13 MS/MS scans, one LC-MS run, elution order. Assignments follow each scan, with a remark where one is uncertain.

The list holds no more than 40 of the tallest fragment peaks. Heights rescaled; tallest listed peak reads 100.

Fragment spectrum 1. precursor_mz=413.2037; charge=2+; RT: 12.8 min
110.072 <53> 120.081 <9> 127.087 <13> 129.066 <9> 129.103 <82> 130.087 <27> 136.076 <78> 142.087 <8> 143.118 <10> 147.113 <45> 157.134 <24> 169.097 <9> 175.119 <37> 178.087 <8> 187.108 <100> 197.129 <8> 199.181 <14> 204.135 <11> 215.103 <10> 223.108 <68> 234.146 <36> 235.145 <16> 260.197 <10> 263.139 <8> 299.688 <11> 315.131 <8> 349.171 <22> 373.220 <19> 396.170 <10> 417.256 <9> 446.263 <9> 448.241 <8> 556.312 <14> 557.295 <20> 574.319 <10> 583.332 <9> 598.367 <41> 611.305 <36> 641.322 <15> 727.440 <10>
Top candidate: DVYVDSK
Confidence: 99%
Could also be: nothing close
Peak annotations:
147.113 → y(1)+
234.146 → y(2)+
349.171 → y(3)+
448.241 → y(4)+
611.305 → y(5)+
215.103 → b(2)+
129.103 → y(1)-H2O+
130.087 → y(1)-NH3+
187.108 → a(2)+
136.076 → Imm-Y

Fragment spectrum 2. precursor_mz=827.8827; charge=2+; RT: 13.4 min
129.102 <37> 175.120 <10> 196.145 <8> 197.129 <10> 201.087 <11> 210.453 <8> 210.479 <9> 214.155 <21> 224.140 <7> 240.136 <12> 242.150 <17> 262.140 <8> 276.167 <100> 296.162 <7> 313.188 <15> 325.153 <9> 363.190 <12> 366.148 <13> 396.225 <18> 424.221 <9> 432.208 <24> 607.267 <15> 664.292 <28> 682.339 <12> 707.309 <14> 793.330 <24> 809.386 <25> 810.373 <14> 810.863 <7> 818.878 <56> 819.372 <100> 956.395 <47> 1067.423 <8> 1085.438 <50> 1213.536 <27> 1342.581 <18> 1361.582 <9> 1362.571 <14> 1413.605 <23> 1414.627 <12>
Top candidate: QLAEKEYEGSEDTR
Confidence: 99%
Could also be: nothing close
Peak annotations:
175.120 → y(1)+
276.167 → y(2)+
607.267 → y(5)+
664.292 → y(6)+
793.330 → y(7)+
956.395 → y(8)+
1085.438 → y(9)+
1213.536 → y(10)+
1342.581 → y(11)+
1413.605 → y(12)+
707.309 → y(12)++
242.150 → b(2)+
313.188 → b(3)+
1067.423 → y(9)-H2O+
224.140 → b(2)-H2O+
296.162 → b(3)-NH3+
424.221 → b(4)-H2O+
682.339 → b(6)-NH3+
1361.582 → b(12)-H2O+
1362.571 → b(12)-NH3+
214.155 → a(2)+
818.878 → parent-H2O++
819.372 → parent-NH3++
201.087 → internal AE

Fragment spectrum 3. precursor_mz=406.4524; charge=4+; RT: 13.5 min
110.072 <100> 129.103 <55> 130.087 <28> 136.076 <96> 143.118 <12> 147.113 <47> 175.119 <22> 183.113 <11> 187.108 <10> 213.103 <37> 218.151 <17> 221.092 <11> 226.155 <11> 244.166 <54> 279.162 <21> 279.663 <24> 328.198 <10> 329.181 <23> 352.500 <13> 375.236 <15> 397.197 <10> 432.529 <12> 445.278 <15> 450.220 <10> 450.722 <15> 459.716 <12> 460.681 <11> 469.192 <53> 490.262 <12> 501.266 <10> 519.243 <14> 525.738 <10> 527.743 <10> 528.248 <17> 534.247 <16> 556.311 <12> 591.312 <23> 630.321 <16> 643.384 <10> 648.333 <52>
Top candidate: DNDHSRPDIQVQAK
Confidence: 90%
Could also be: nothing close
Peak annotations:
147.113 → y(1)+
218.151 → y(2)+
445.278 → y(4)+
469.192 → b(8)++
525.738 → b(9)++
129.103 → y(1)-H2O+
130.087 → y(1)-NH3+
328.198 → y(3)-H2O+
329.181 → y(3)-NH3+
556.311 → y(5)-NH3+
460.681 → b(8)-NH3++
110.072 → Imm-H

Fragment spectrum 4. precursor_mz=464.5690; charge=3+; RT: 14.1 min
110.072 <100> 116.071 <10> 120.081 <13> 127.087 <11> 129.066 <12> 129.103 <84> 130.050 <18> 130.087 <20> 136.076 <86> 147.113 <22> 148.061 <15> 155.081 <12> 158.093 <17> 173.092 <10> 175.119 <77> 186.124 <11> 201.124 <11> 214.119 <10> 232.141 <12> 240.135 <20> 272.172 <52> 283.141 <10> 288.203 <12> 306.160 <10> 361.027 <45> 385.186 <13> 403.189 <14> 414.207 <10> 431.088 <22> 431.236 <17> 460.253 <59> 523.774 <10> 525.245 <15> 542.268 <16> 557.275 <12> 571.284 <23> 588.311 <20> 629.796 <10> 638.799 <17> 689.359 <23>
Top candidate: EKYPGQTQGLDR
Confidence: 90%
Could also be: nothing close
Peak annotations:
175.119 → y(1)+
460.253 → y(4)+
588.311 → y(5)+
689.359 → y(6)+
158.093 → y(1)-NH3+
571.284 → y(5)-NH3+
240.135 → b(2)-H2O+
557.275 → b(5)-H2O+
283.141 → internal PGQ
136.076 → Imm-Y

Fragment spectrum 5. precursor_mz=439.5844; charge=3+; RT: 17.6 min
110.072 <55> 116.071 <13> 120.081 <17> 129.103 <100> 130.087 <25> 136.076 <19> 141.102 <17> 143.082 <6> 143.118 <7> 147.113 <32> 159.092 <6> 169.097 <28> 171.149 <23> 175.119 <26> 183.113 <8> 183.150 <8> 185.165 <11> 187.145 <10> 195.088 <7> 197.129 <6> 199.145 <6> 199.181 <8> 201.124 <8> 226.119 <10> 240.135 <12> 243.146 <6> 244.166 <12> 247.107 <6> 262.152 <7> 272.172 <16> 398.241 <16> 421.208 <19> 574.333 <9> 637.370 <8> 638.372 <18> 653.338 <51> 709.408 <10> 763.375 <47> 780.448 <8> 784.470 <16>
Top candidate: VVINKPESAGFR
Confidence: 70%
Could also be: nothing close
Peak annotations:
175.119 → y(1)+
763.375 → y(7)+
199.145 → b(2)+
780.448 → b(7)+
171.149 → a(2)+
120.081 → Imm-F

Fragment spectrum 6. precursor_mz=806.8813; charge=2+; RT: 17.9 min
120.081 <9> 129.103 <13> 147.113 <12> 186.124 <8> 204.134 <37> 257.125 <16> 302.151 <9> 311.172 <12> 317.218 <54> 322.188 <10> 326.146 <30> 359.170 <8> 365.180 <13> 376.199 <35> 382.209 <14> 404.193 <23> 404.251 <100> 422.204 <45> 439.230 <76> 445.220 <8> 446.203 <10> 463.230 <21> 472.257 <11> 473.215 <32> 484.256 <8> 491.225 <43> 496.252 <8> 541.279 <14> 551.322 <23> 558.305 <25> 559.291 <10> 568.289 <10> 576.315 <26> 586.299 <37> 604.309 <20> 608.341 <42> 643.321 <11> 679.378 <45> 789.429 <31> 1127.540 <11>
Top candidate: LGEGEGSMTKEEFAK
Confidence: 60%
Could also be: nothing close
Peak annotations:
147.113 → y(1)+
1127.540 → y(10)+
129.103 → y(1)-H2O+
120.081 → Imm-F

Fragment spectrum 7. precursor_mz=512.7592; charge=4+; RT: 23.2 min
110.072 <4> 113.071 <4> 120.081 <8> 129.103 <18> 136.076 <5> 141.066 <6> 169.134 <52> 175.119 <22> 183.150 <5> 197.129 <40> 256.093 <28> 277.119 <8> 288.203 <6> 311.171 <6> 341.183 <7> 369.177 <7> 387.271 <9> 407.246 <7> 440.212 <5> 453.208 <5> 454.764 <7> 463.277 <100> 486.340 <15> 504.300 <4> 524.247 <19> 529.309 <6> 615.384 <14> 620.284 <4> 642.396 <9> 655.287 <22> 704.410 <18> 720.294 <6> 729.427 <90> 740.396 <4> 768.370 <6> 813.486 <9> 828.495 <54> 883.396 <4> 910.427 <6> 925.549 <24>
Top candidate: VKEDPDQGESMKPLTFAR
Confidence: 60%
Could also be: nothing close
Peak annotations:
175.119 → y(1)+
704.410 → y(6)+
120.081 → Imm-F
Likely interfering peptide: VPVNEVVIR (2+, m/z 512.81): b(2)+ 197.129, y(2)+ 288.203, y(3)+ 387.271, y(4)+ 486.340, y(5)+ 615.384, y(6)+ 729.427, y(7)+ 828.495, y(8)+ 925.549

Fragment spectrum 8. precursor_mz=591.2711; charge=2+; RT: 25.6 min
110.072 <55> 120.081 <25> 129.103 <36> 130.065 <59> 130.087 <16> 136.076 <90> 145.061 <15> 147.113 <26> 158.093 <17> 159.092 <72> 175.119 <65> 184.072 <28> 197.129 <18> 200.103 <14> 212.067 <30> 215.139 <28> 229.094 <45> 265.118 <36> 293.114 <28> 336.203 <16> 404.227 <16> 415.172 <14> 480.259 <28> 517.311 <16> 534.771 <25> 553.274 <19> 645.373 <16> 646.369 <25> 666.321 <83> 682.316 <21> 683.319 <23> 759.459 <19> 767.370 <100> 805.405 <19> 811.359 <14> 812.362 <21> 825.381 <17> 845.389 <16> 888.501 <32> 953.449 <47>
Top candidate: NNWTGEFSAR
Confidence: 99%
Could also be: nothing close
Peak annotations:
175.119 → y(1)+
480.259 → y(4)+
666.321 → y(6)+
767.370 → y(7)+
953.449 → y(8)+
229.094 → b(2)+
415.172 → b(3)+
158.093 → y(1)-NH3+
212.067 → b(2)-NH3+
120.081 → Imm-F
159.092 → Imm-W
Likely interfering peptide: VVHSYEELEENYTR (3+, m/z 589.95): b(3)+ 336.203, y(4)+ 553.274, y(5)+ 682.316, y(6)+ 811.359

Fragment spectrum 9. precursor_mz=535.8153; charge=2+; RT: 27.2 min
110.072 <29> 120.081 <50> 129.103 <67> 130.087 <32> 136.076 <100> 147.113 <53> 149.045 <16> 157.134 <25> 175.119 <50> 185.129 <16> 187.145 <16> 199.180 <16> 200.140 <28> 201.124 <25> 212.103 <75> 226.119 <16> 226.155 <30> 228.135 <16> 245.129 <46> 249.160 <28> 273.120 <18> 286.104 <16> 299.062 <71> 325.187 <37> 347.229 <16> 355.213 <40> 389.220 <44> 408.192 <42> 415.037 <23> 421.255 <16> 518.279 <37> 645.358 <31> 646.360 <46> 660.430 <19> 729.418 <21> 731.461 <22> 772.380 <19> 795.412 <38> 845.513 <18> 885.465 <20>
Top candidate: AGPNASIISLK
Confidence: 90%
Could also be: nothing close
Peak annotations:
147.113 → y(1)+
347.229 → y(3)+
660.430 → y(6)+
731.461 → y(7)+
845.513 → y(8)+
226.119 → b(3)+
129.103 → y(1)-H2O+
130.087 → y(1)-NH3+

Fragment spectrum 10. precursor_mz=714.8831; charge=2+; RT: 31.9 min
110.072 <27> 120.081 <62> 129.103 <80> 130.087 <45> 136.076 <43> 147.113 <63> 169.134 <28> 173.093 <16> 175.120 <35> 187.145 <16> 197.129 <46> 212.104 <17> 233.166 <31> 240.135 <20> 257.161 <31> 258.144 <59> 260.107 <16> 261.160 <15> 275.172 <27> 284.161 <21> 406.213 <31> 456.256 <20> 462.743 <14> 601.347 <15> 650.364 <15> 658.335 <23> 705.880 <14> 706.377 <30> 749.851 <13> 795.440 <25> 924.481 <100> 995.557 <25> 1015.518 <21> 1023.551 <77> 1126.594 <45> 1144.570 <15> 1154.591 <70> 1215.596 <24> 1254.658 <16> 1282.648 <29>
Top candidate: EGLRPLEEVMQK
Confidence: 99%
Could also be: nothing close
Peak annotations:
147.113 → y(1)+
275.172 → y(2)+
406.213 → y(3)+
650.364 → y(11)++
456.256 → b(4)+
795.440 → b(7)+
924.481 → b(8)+
462.743 → b(8)++
1023.551 → b(9)+
1154.591 → b(10)+
1282.648 → b(11)+
129.103 → y(1)-H2O+
130.087 → y(1)-NH3+
257.161 → y(2)-H2O+
258.144 → y(2)-NH3+
995.557 → a(9)+
1126.594 → a(10)+
1254.658 → a(11)+
705.880 → parent-H2O++
260.107 → internal MQ

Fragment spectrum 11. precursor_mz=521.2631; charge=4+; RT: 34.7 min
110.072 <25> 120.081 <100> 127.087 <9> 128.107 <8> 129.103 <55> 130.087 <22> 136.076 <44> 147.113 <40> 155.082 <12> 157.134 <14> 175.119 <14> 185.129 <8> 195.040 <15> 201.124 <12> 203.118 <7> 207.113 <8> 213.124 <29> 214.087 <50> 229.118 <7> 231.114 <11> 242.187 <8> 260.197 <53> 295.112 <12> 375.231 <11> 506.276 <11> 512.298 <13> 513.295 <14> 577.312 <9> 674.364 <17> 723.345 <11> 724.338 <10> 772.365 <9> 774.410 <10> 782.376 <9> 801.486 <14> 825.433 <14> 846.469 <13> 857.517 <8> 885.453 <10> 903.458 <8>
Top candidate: FM[+15.9949]QASEDLLKEHYVDLK
Confidence: 90%
Could also be: nothing close
Peak annotations:
147.113 → y(1)+
260.197 → y(2)+
774.410 → y(6)+
903.458 → y(7)+
295.112 → b(2)+
723.345 → b(12)++
129.103 → y(1)-H2O+
130.087 → y(1)-NH3+
242.187 → y(2)-H2O+
885.453 → y(7)-H2O+
231.114 → b(2)-CH4SO+
201.124 → internal DL-CO
229.118 → internal DL
110.072 → Imm-H
120.081 → Imm-F
136.076 → Imm-Y

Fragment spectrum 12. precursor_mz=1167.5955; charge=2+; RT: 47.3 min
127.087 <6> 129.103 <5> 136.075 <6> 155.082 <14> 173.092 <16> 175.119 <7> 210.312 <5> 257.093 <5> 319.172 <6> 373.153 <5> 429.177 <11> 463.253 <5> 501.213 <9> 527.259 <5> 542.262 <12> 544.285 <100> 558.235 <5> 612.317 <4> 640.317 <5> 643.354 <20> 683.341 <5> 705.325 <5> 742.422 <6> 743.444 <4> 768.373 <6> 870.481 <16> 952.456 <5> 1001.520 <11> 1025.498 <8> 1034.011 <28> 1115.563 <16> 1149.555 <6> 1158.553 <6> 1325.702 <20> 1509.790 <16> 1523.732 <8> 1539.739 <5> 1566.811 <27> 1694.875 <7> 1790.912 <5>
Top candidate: GPIPSGMQGPSPINMGAVVPQGSR
Confidence: 99%
Could also be: nothing close
Peak annotations:
175.119 → y(1)+
319.172 → y(3)+
544.285 → y(5)+
643.354 → y(6)+
742.422 → y(7)+
870.481 → y(9)+
1001.520 → y(10)+
1115.563 → y(11)+
1325.702 → y(13)+
1509.790 → y(15)+
1566.811 → y(16)+
1694.875 → y(17)+
1034.011 → y(21)++
155.082 → b(2)+
640.317 → b(7)+
768.373 → b(8)+
1790.912 → b(19)+
527.259 → y(5)-NH3+
1025.498 → y(21)-NH3++
127.087 → a(2)+
612.317 → a(7)+
373.153 → internal PSGM
501.213 → internal PSGMQ
558.235 → internal PSGMQG

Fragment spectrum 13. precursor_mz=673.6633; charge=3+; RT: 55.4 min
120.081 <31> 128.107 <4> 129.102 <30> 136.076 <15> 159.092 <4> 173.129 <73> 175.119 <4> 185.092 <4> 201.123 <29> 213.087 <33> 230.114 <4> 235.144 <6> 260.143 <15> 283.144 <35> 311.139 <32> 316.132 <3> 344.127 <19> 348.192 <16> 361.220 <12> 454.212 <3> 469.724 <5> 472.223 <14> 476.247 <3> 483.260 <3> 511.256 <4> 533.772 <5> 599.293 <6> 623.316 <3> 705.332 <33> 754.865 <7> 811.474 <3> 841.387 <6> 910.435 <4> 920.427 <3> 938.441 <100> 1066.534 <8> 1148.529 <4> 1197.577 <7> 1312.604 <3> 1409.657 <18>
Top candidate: SIFYVPDMKPSMFDVSR
Confidence: 99%
Could also be: nothing close
Peak annotations:
175.119 → y(1)+
361.220 → y(3)+
476.247 → y(4)+
623.316 → y(5)+
841.387 → y(7)+
938.441 → y(8)+
469.724 → y(8)++
1066.534 → y(9)+
533.772 → y(9)++
1197.577 → y(10)+
599.293 → y(10)++
1312.604 → y(11)+
1409.657 → y(12)+
705.332 → y(12)++
754.865 → y(13)++
201.123 → b(2)+
348.192 → b(3)+
511.256 → b(4)+
230.114 → y(4)-NH3++
920.427 → y(8)-H2O+
173.129 → a(2)+
483.260 → a(4)+
185.092 → internal PS
213.087 → internal PD
260.143 → internal MK
283.144 → internal FY-CO
311.139 → internal FY
316.132 → internal PSM
344.127 → internal PDM
472.223 → internal PDMK
120.081 → Imm-F
136.076 → Imm-Y

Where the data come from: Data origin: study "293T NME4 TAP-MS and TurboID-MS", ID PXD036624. The specimen is from Homo sapiens. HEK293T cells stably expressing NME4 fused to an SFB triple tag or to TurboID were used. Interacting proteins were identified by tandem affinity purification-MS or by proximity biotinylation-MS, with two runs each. The sample: strain: HEK293T; material: cells; treatment: bait: NME4. Peptides were generated by digestion with trypsin. The fragmentation method was HCD, and the measurements were made on Q Exactive HF.